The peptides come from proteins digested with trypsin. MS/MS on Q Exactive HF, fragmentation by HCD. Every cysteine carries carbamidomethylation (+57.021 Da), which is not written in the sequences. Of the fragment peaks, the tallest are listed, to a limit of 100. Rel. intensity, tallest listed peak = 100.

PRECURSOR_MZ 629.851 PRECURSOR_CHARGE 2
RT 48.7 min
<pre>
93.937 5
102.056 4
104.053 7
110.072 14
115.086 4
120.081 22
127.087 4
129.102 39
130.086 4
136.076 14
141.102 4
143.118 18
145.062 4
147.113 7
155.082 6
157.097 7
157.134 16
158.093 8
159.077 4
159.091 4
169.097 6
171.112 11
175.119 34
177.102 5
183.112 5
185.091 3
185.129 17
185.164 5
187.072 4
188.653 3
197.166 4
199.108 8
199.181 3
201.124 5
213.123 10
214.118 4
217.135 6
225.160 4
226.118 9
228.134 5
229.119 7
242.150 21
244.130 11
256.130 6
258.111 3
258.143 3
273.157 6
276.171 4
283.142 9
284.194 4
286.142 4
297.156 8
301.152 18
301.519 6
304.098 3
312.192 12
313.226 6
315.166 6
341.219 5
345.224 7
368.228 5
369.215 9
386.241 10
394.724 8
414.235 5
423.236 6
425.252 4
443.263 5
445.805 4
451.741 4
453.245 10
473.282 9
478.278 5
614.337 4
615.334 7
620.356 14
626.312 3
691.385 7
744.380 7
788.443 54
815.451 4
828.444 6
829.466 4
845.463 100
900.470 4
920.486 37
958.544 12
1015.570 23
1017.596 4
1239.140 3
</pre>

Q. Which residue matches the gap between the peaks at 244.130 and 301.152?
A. The gap amounts to 57.022; the matching residue is glycine (G) at residue mass 57.021.

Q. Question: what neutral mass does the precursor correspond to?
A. In daltons, 1257.687, from (m/z − 1.00728) × 2.

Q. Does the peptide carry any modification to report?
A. No modifications to list.

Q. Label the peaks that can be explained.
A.
ion	m/z
Imm-F	120.081
int. GP-CO	127.087
int. GV-CO	129.102
int. PA-CO	141.102
int. GL-CO	143.118
b2	145.062
int. GP	155.082
int. GV	157.097
y1-NH3	158.093
int. PA	169.097
int. GL	171.112
y1	175.119
int. GVG	214.118
b3-H2O	226.118
int. GLG	228.134
b3	244.130
a4	273.157
b4-H2O	283.142
b4	301.152
y3	345.224
a5	386.241
y7^2	394.724
b5	414.235
y8^2	423.236
b6-H2O	453.245
y4	473.282
y5	620.356
y6	691.385
y7	788.443
y8-NH3	828.444
y8	845.463
y9	958.544
y10	1015.570

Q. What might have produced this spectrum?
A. SGVGLGPAFQGLR [99%]

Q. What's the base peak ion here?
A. mz=845.463; ion=y8; description=the last 8 residues (GPAFQGLR), charge 1+